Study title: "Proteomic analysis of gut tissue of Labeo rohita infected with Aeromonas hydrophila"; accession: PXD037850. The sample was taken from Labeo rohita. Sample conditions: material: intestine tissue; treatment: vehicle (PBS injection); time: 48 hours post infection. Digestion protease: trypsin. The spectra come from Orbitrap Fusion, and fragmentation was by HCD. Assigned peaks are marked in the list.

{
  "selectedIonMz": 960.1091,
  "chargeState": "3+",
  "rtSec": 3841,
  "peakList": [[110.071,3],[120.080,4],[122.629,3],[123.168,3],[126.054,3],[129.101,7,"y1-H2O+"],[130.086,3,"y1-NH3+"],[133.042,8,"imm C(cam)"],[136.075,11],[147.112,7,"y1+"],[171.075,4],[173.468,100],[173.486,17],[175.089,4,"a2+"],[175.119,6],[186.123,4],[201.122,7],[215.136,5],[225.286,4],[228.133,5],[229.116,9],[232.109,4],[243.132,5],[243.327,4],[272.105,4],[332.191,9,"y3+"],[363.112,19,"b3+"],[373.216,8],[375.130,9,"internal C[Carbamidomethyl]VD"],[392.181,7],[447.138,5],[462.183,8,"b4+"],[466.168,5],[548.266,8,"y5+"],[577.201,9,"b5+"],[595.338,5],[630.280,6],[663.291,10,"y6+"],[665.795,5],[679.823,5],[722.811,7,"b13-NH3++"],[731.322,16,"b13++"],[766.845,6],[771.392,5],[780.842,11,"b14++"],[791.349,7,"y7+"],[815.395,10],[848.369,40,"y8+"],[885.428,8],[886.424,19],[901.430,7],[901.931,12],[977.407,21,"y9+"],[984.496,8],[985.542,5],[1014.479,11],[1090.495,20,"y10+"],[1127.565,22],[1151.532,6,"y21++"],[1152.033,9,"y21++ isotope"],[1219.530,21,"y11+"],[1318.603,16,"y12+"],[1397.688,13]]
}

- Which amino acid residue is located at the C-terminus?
  Lysine, i.e. K.

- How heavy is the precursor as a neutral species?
  2877.305 Da, the result of (m/z minus 1.00728) times 3.

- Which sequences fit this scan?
  MAC[Carbamidomethyl]VDPSTKDELNVVEIEGQDSEGQK (0.99)

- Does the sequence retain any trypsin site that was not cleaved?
  It contains 1, located after K9.